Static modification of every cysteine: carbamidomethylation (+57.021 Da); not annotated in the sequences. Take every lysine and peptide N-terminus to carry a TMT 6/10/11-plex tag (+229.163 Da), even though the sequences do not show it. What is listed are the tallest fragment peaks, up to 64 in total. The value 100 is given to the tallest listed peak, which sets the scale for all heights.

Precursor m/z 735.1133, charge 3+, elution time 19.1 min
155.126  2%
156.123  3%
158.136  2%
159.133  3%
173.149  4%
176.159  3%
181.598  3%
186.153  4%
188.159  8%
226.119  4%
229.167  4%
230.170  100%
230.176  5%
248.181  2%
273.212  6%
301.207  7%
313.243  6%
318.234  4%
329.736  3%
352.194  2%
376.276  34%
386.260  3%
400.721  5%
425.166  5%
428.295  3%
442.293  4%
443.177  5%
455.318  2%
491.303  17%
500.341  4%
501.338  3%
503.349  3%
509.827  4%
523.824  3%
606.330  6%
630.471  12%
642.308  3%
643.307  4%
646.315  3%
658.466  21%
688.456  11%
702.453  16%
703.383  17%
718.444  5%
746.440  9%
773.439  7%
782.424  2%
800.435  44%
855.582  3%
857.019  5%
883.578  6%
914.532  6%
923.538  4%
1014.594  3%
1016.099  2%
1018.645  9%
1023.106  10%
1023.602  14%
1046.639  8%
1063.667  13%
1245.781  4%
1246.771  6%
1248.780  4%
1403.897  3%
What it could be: {"AKPQYKPPDDK": 0.99}
PTMs: only the fixed ones
Elemental formula: C90[13C]16H171N19[15N]4O26
Theoretical neutral mass: 2202.3184 Da
Precursor error: -0.1 ppm
Matched intensity: 69%
Backbone bonds with an ion: 9 of 10
Neutral mass: 2202.318 Da
Order not fixed by the main ion series: P3-Q4
Peak identities:
155.126  2% ?
156.123  3% ?
158.136  2% ?
159.133  3% ?
173.149  4% ?
176.159  3% ?
181.598  3% ?
186.153  4% ?
188.159  8% ?
226.119  4% int(PQ)
229.167  4% ?
230.170  100% intact tag
230.176  5% ?
248.181  2% ?
273.212  6% a_1
301.207  7% b_1
313.243  6% ?
318.234  4% ?
329.736  3% b_2++
352.194  2% y_4++
376.276  34% y_1
386.260  3% ?
400.721  5% y_5++
425.166  5% int(PPDD)
428.295  3% ?
442.293  4% b_4++
443.177  5% ?
455.318  2% int(KP)
491.303  17% y_2
500.341  4% ?
501.338  3% ?
503.349  3% ?
509.827  4% ?
523.824  3% b_5++
606.330  6% y_3
630.471  12% a_2
642.308  3% ?
643.307  4% ?
646.315  3% ?
658.466  21% b_2
688.456  11% ?
702.453  16% b_6++
703.383  17% y_4
718.444  5% ?
746.440  9% int(KPQY)
773.439  7% y_9++
782.424  2% y_5-H2O
800.435  44% y_5
855.582  3% a_4
857.019  5% b_9++
883.578  6% b_4
914.532  6% b_10++
923.538  4% ?
1014.594  3% ?
1016.099  2% ?
1018.645  9% a_5
1023.106  10% ?
1023.602  14% ?
1046.639  8% b_5
1063.667  13% ?
1245.781  4% ?
1246.771  6% ?
1248.780  4% ?
1403.897  3% b_6

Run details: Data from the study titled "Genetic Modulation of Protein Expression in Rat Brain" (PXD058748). Organism(s): Rattus norvegicus. Sample conditions: material: whole brain. Cleaved with trypsin. The instrument was Orbitrap Fusion, and the fragmentation method was HCD.